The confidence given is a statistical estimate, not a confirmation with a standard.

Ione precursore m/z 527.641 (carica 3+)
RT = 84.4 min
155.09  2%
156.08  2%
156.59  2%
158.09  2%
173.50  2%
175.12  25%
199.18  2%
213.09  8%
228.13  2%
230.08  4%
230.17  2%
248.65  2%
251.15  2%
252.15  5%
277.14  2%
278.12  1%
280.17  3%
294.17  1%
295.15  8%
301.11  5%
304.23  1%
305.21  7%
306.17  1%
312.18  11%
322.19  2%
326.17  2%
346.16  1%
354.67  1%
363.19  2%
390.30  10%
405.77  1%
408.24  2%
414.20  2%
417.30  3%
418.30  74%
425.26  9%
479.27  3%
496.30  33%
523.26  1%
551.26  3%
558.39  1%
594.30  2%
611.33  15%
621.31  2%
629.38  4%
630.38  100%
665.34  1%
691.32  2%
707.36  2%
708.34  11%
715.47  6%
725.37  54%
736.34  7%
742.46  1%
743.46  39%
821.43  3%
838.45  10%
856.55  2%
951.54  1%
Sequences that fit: {"[TMTpro]-LPDLINDALHR": "99%"}
Molecular formula: C64[13C]7H118N18[15N]2O20; Bonds covered: 9 of 10; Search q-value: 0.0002; Precursor neutral mass: 1579.901 Da
Assignments: y2²⁺ at 156.59 | y1-NH3 at 158.09 | y1 at 175.12 | int. PD at 213.09 | int. IN at 228.13 | int. ND at 230.08 | y4²⁺ at 248.65 | int. LH at 251.15 | y2-H2O at 294.17 | y2-NH3 at 295.15 | int. NDA at 301.11 | cleaved tag at 305.21 | y5²⁺ at 306.17 | y2 at 312.18 | int. ALH at 322.19 | int. PDL at 326.17 | y6-NH3²⁺ at 354.67 | y6²⁺ at 363.19 | a1 at 390.30 | y3-NH3 at 408.24 | int. INDA at 414.20 | b1 at 418.30 | y3 at 425.26 | y4-NH3 at 479.27 | y4 at 496.30 | y5-NH3 at 594.30 | y5 at 611.33 | b3 at 630.38 | y6-H2O at 707.36 | y6-NH3 at 708.34 | a4 at 715.47 | y6 at 725.37 | b4 at 743.46 | y7-NH3 at 821.43 | y7 at 838.45 | b5 at 856.55 | y8 at 951.54

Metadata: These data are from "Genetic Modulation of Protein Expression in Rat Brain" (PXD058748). The biological material was derived from Rattus norvegicus. Digestion: trypsin. Instrument: Orbitrap Fusion (fragmentation by HCD).